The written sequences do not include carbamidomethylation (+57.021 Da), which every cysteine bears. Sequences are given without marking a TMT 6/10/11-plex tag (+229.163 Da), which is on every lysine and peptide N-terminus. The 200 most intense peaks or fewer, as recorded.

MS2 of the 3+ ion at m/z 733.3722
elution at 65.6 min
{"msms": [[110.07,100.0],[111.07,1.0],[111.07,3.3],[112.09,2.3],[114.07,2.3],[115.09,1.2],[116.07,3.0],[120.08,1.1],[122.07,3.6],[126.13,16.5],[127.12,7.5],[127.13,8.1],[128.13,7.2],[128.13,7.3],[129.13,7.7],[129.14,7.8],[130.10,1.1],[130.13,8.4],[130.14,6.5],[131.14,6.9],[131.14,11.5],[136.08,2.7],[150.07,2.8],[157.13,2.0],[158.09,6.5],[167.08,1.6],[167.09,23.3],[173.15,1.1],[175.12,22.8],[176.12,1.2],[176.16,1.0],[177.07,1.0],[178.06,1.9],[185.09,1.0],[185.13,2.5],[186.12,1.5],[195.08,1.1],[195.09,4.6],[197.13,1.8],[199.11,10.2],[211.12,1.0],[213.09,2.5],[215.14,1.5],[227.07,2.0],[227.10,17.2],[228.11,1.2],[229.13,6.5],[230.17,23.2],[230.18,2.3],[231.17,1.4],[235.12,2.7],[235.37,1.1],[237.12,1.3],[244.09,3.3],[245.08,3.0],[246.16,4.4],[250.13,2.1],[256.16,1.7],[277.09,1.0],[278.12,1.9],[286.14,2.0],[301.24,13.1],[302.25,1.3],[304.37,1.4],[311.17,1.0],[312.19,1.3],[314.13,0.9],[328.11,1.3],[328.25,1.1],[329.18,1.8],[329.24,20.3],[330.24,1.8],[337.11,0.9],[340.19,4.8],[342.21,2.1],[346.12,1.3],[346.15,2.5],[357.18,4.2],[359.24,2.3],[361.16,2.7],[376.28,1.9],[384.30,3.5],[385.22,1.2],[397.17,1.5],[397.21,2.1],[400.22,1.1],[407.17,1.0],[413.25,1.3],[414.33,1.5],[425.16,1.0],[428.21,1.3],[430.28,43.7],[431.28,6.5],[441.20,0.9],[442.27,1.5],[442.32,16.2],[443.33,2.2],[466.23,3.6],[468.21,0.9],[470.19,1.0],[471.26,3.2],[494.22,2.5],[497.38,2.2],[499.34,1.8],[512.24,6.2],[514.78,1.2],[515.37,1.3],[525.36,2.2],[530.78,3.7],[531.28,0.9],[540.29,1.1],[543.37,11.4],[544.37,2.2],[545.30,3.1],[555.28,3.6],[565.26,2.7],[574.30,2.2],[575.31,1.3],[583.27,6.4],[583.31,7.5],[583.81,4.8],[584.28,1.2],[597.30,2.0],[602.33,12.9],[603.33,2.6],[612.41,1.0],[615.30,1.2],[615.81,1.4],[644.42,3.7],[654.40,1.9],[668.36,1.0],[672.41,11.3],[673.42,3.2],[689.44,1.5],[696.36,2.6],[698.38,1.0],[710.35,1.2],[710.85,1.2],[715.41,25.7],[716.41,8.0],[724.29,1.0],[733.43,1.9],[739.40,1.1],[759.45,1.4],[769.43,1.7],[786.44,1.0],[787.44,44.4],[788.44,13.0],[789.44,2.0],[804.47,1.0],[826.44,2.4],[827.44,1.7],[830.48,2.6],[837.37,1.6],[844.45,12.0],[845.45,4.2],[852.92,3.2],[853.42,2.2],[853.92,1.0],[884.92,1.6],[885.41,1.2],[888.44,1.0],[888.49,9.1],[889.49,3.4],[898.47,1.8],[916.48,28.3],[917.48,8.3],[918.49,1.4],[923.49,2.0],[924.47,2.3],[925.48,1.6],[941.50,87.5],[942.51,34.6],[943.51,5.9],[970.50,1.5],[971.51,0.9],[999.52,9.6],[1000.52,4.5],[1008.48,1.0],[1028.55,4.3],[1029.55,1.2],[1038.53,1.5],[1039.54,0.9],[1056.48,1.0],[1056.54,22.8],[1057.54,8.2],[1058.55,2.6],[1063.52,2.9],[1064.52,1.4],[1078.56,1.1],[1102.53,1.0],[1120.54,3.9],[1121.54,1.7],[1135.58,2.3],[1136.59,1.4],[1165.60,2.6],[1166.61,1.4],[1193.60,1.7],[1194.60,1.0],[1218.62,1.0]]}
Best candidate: VLTEDEM[Oxidation]GHPEIGDAIAR
Chance of being right: 0.99
Runners-up: n/a
Modifications: oxidation on M7 | Formula: C90[13C]4H153N24[15N]O33S | Precursor error: +2.7 ppm | Matched intensity: 86% | Bond coverage: 17 of 17 | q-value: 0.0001 | Protein match: Farnesyl pyrophosphate synthase (FDPS, P14324) | Position in protein: 93-110 | Species: Homo sapiens | Order not shown by the fragments: none
Explained peaks: 110.07 (imm. H), 111.07 (imm. H isotope), 112.09 (imm. R-NH3), 126.13 (reporter ion), 127.12 (reporter ion), 127.13 (reporter ion), 128.13 (reporter ion), 128.13 (reporter ion), 129.13 (reporter ion), 129.14 (reporter ion), 130.13 (reporter ion), 130.14 (reporter ion), 131.14 (reporter ion), 131.14 (reporter ion), 157.13 (int(AI-CO)), 158.09 (y1-NH3), 167.09 (int(GH-CO)), 175.12 (y1), 176.12 (y1 isotope), 185.13 (int(AI)), 195.09 (int(GH)), 197.13 (int(LT-H2O)), 199.11 (int(PE-CO)), 215.14 (int(LT)), 227.07 (int(ED-H2O)), 227.10 (int(PE)), 228.11 (int(PE) isotope), 229.13 (y2-NH3), 230.17 (intact tag), 231.17 (intact tag isotope), 235.12 (int(HP)), 244.09 (int(GDA)), 245.08 (int(ED)), 246.16 (y2), 256.16 (int(AIA)), 277.09 (int(EM[Oxidation])), 286.14 (int(IGD)), 301.24 (a1), 302.25 (a1 isotope), 328.11 (int(TED-H2O)), 329.24 (b1), 330.24 (b1 isotope), 340.19 (int(PEI)), 342.21 (y3-NH3), 346.12 (int(TED)), 357.18 (int(IGDA)), 359.24 (y3), 397.21 (int(PEIG)), 413.25 (y4-NH3), 414.33 (a2), 430.28 (y4), 431.28 (y4 isotope), 442.32 (b2), 443.33 (b2 isotope), 471.26 (y9++), 512.24 (int(PEIGD)), 515.37 (a3), 525.36 (b3-H2O), 530.78 (y10-H2O++), 531.28 (y10-H2O++ isotope), 543.37 (b3), 544.37 (b3 isotope), 545.30 (y5), 583.27 (int(PEIGDA)), 584.28 (int(PEIGDA) isotope), 602.33 (y6), 603.33 (y6 isotope), 644.42 (a4), 654.40 (b4-H2O), 672.41 (b4), 673.42 (b4 isotope), 698.38 (y7-NH3), 715.41 (y7), 716.41 (y7 isotope), 759.45 (a5), 769.43 (b5-H2O), 787.44 (b5), 788.44 (b5 isotope), 789.44 (b5 2nd isotope), 826.44 (y8-H2O), 827.44 (y8-H2O isotope), 844.45 (y8), 845.45 (y8 isotope), 884.92 (b14++), 885.41 (b14++ isotope), 888.49 (a6), 889.49 (a6 isotope), 898.47 (b6-H2O), 916.48 (b6), 917.48 (b6 isotope), 918.49 (b6 2nd isotope), 923.49 (y9-H2O), 924.47 (y9-NH3), 925.48 (y9-NH3 isotope), 941.50 (y9), 942.51 (y9 isotope), 943.51 (y9 2nd isotope), 999.52 (b7-CH4SO), 1000.52 (b7-CH4SO isotope), 1056.54 (b8-CH4SO), 1057.54 (b8-CH4SO isotope), 1058.55 (b8-CH4SO 2nd isotope), 1063.52 (b7), 1064.52 (b7 isotope), 1078.56 (y10), 1102.53 (b8-H2O), 1120.54 (b8), 1121.54 (b8 isotope), 1135.58 (y11), 1136.59 (y11 isotope), 1193.60 (b9-CH4SO), 1194.60 (b9-CH4SO isotope), 1218.62 (y12-CH4SO)

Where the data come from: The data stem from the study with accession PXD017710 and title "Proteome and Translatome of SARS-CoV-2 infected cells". Sample: Homo sapiens. Conditions of this sample: run type: fraction series; material: cells; fraction: 1. Enzyme: trypsin. Fragmentation was carried out by HCD, with Q Exactive HF as the instrument.